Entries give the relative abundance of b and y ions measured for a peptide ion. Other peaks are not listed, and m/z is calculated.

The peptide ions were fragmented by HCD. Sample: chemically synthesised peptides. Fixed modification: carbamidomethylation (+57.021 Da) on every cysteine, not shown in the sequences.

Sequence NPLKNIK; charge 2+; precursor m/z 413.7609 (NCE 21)
147.113	0.20 <y1>
212.103	0.08 <b2>
260.197	0.03 <y2>
308.213	0.10 <y5++>
325.187	0.11 <b3>
356.739	1.00 <y6++>
374.240	0.13 <y3>
453.282	0.02 <b4>
502.335	0.20 <y4>
567.325	0.03 <b5>
615.419	0.21 <y5>
680.409	0.13 <b6>
712.472	0.13 <y6>

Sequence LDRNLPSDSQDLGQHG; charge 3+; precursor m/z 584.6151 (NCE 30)
213.098	0.40 <y2>
229.118	0.06 <b2>
306.677	0.04 <b5++>
341.157	0.04 <y3>
355.203	0.12 <b6++>
377.678	0.04 <y7++>
385.219	0.05 <b3>
398.178	0.50 <y4>
398.719	0.08 <b7++>
456.233	0.11 <b8++>
499.262	0.32 <b4>
499.749	0.15 <b9++>
511.262	0.38 <y5>
570.749	0.19 <y11++>
612.346	1.00 <b5>
626.289	0.61 <y6>
627.291	0.18 <y12++>
754.348	0.11 <y7>
770.374	0.05 <b14++>
796.431	0.17 <b7>
841.380	0.13 <y8>
911.458	0.28 <b8>
956.407	0.09 <y9>
998.490	0.09 <b9>
1043.439	0.08 <y10>
1241.576	0.08 <b11>

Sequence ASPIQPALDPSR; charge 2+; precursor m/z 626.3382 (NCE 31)
159.076	0.02 <b2>
175.119	0.05 <y1>
256.129	0.05 <b3>
359.204	0.40 <y3>
369.213	0.05 <b4>
378.206	0.02 <y7++>
442.235	0.02 <y8++>
474.231	0.06 <y4>
497.272	0.04 <b5>
547.304	0.14 <y10++>
587.315	0.07 <y5>
658.352	0.04 <y6>
755.405	1.00 <y7>
883.463	0.21 <y8>
996.547	0.05 <y9>
1093.600	0.04 <y10>

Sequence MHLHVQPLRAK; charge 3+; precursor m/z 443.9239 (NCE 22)
147.113	0.11 <y1>
260.128	0.02 <b4++>
269.107	0.32 <b2>
292.698	0.16 <y5++>
309.663	0.07 <b5++>
356.727	0.02 <y6++>
373.692	0.91 <b6++>
382.191	0.05 <b3>
406.261	0.11 <y7++>
474.791	0.11 <y8++>
519.250	0.23 <b4>
531.333	0.68 <y9++>
584.388	1.00 <y5>
599.862	0.68 <y10++>
618.318	0.16 <b5>
712.446	0.09 <y6>
746.377	0.07 <b6>
811.515	0.05 <y7>

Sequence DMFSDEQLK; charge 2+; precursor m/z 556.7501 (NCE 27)
147.113	0.05 <y1>
247.075	0.49 <b2>
260.197	0.04 <y2>
388.255	0.03 <y3>
394.143	0.06 <b3>
433.716	0.19 <y7++>
481.175	0.02 <b4>
517.298	0.08 <y4>
632.325	0.18 <y5>
719.357	0.75 <y6>
866.425	1.00 <y7>

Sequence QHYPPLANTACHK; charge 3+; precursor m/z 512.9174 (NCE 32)
147.113	0.32 <y1>
263.624	0.21 <b4++>
266.125	0.31 <b2>
284.172	0.36 <y2>
308.647	0.05 <y5++>
312.150	0.23 <b5++>
365.669	0.15 <y6++>
401.187	0.07 <y7++>
429.188	0.65 <b3>
444.202	0.38 <y3>
506.256	0.19 <y9++>
515.240	0.71 <y4>
526.241	0.57 <b4>
554.782	0.83 <y10++>
616.287	0.71 <y5>
623.294	0.05 <b5>
730.330	1.00 <y6>
736.378	0.27 <b6>
801.367	0.91 <y7>
807.415	0.16 <b7>
914.451	0.08 <y8>
1011.504	0.33 <y9>

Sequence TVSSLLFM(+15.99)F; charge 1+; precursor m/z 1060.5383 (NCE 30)
201.123	0.27 <b2>
288.155	0.18 <b3>
313.122	1.00 <y2>
375.187	0.14 <b4>
460.190	0.56 <y3>
488.271	0.45 <b5>
601.356	0.33 <b6>
748.424	0.20 <b7>

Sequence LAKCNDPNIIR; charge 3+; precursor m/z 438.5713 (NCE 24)
175.119	0.14 <y1>
185.128	0.17 <b2>
201.147	0.02 <y3++>
288.203	0.33 <y2>
294.152	0.01 <b5++>
306.695	0.98 <y5++>
313.223	0.01 <b3>
351.666	0.50 <b6++>
364.208	0.03 <y6++>
400.192	0.04 <b7++>
401.287	0.36 <y3>
457.213	0.05 <b8++>
473.254	0.03 <b4>
501.245	0.03 <y8++>
513.755	0.03 <b9++>
515.330	0.40 <y4>
565.293	0.52 <y9++>
587.297	0.10 <b5>
600.811	0.74 <y10++>
612.383	1.00 <y5>
702.324	0.46 <b6>
727.410	0.03 <y6>
841.453	0.02 <y7>
913.420	0.06 <b8>
1001.483	0.08 <y8>
1026.504	0.01 <b9>

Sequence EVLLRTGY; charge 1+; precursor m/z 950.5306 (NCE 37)
182.081	0.08 <y1>
229.118	1.00 <b2>
239.103	0.04 <y2>
340.150	0.07 <y3>
342.202	0.56 <b3>
455.286	0.06 <b4>
496.251	0.11 <y4>
609.336	0.08 <y5>
611.388	0.27 <b5>
722.420	0.06 <y6>
769.457	0.14 <b7>
821.488	0.17 <y7>

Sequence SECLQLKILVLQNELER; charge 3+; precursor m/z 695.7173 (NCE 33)
175.119	0.36 <y1>
217.082	0.21 <b2>
304.162	0.10 <y2>
377.113	0.28 <b3>
394.698	0.02 <y6++>
417.246	0.21 <y3>
430.221	0.06 <b7++>
451.241	0.05 <y7++>
486.763	0.07 <b8++>
490.197	0.10 <b4>
543.305	0.03 <b9++>
546.288	0.16 <y4>
618.255	0.17 <b5>
660.331	0.81 <y5>
677.906	0.11 <y11++>
731.339	0.25 <b6>
734.448	0.02 <y12++>
788.390	0.97 <y6>
855.020	0.05 <y14++>
859.434	0.14 <b7>
901.474	1.00 <y7>
935.035	0.14 <y15++>
972.518	0.48 <b8>
1000.542	0.63 <y8>
1085.602	0.27 <b9>
1113.626	0.32 <y9>
1184.671	0.12 <b10>
1226.710	0.18 <y10>
1354.805	0.07 <y11>